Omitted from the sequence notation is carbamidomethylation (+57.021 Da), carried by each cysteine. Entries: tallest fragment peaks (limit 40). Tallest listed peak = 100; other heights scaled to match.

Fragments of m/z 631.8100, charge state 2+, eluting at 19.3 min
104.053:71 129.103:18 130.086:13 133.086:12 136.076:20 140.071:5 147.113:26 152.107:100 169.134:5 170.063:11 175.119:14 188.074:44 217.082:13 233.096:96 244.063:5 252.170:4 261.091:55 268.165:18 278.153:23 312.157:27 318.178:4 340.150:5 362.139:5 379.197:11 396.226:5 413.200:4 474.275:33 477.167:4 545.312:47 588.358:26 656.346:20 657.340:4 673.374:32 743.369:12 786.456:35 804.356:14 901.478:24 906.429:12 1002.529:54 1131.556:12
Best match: METDLQAK(cr)MK, 99%
Modified residues: crotonylation on K8; Error: +0.6 ppm; Matched intensity: 63%; Cleavages seen: 8 of 9; From protein: Chaperone protein Skp (skp, P0AEU9); Measured neutral mass: 1261.605 Da; Order taken from the database: M1-E2
Annotation: y1 = 147.113, y2 = 278.153, y3 = 474.275, y4 = 545.312, y5 = 673.374, y6 = 786.456, y7 = 901.478, y8 = 1002.529, b2 = 261.091, b3 = 362.139, b4 = 477.167, y1-H2O = 129.103, y1-NH3 = 130.086, y5-NH3 = 656.346, a2 = 233.096, int(TD) = 217.082, int(AK(cr)) = 268.165, int(QAK(cr)) = 396.226, M immonium = 104.053

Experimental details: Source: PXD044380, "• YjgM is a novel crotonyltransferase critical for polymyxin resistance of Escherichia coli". The sample material stems from Escherichia coli. Cleaved with trypsin. These are HCD spectra acquired on Q Exactive.